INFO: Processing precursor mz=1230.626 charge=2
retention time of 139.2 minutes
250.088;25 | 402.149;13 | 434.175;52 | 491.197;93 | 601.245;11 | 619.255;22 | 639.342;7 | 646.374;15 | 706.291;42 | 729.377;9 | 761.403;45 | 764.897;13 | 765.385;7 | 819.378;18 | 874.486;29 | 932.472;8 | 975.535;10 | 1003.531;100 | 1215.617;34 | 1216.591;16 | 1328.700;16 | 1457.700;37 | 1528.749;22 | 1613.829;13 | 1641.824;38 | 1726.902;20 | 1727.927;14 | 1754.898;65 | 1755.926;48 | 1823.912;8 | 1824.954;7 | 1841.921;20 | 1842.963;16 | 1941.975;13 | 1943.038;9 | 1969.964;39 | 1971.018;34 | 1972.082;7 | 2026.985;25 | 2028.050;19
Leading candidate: RFQTIDIEPDIEALLSQGPSC[Carbamidomethyl]A
Assignment confidence: 99%
Mods: carbamidomethylation on C21
Elemental formula: C106H170N28O37S
Monoisotopic mass: 2459.2002 Da
Matched intensity: 58%
Cleavages seen: 14 of 21
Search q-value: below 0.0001
Protein match: Glutathione peroxidase 1 (GPX1, P07203)
Location: 182-203
Taxon: Homo sapiens
Measured neutral mass: 2459.237 Da
Identified fragments:
250.088  y(2)
402.149  internal GPSC[Carbamidomethyl]
434.175  y(4)
491.197  y(5)
601.245  y(6)-18
619.255  y(6)
639.342  internal PDIEAL
646.374  b(5)
706.291  y(7)
729.377  b(12)^2
761.403  b(6)
764.897  b(13)^2
819.378  y(8)
874.486  b(7)
932.472  y(9)
975.535  a(8)
1003.531  b(8)
1215.617  b(10)
1328.700  b(11)
1457.700  y(14)
1824.954  b(16)-17

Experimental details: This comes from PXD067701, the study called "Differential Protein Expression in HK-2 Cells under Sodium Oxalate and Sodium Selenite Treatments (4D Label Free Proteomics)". The sample derives from Homo sapiens. Recorded for this sample: strain: HK-2; material: cells. Cleavage enzyme: trypsin. Fragment spectra were generated by HCD and measured on Q Exactive.